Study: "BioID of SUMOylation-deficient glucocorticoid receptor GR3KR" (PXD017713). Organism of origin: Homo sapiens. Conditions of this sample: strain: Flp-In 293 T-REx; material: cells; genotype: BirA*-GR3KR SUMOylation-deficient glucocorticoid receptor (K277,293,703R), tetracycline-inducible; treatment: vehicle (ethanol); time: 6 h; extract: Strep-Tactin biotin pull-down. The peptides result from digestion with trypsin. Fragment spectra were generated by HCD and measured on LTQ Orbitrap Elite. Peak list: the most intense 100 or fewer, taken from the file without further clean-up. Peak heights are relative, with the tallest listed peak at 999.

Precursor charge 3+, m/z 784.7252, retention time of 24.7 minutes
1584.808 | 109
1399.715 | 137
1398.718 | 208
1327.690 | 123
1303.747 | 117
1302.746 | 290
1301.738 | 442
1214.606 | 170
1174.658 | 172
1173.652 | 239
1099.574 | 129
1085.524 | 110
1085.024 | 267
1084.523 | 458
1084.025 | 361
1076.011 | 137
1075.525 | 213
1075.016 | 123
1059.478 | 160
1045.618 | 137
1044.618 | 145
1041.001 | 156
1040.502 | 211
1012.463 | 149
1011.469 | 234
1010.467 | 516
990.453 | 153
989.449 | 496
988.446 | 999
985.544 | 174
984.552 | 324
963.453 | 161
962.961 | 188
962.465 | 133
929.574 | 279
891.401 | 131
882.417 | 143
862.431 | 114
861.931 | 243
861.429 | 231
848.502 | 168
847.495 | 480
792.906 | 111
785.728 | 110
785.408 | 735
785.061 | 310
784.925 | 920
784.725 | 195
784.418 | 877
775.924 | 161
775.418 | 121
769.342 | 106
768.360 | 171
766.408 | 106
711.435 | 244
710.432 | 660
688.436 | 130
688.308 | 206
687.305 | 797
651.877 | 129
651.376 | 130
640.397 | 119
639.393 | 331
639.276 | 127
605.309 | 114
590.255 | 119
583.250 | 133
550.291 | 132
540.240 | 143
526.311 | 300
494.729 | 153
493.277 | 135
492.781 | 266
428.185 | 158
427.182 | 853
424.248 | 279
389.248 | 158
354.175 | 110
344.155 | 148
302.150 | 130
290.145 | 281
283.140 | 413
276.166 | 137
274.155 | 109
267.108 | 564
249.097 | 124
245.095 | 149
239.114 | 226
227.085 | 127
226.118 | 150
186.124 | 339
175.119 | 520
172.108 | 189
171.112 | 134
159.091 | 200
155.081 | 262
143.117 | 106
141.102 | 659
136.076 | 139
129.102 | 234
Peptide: (+57.02)-KSGVSDHWALDDHHALHLTR (more likely than not, 80%); or K(+57.02)SGVSDHWALDDHHALHLTR (less likely, 5%)
These differ only in where the modification sits.
Protein: Methylcrotonoyl-CoA carboxylase beta chain, mitochondrial (MCCC2, Q9HCC0); Location: 269-288; Species: Homo sapiens
Interpreted peaks (first sequence):
  159.091 Imm-W
  175.119 y1
  186.124 b1
  276.166 y2
  389.248 y3
  424.248 y7++
  492.781 y8++
  526.311 y4
  550.291 y9++
  639.393 y5
  640.397 y5 iso1
  710.432 y6
  711.435 y6 iso1
  768.360 b7
  784.725 precursor+++
  785.061 precursor+++ iso1
  792.906 y13++
  847.495 y7
  848.502 y7 iso1
  861.429 y14++
  861.931 y14++ iso1
  862.431 y14++ iso2
  962.465 y16++
  962.961 y16++ iso1
  984.552 y8
  1040.502 y18++
  1041.001 y18++ iso1
  1075.016 y19-H2O++
  1075.525 y19-NH3++
  1084.025 y19++
  1084.523 y19++ iso1
  1085.024 y19++ iso2
  1085.524 y19++ iso3
  1099.574 y9
  1214.606 y10
  1327.690 y11
  1398.718 y12
  1399.715 y12 iso1
  1584.808 y13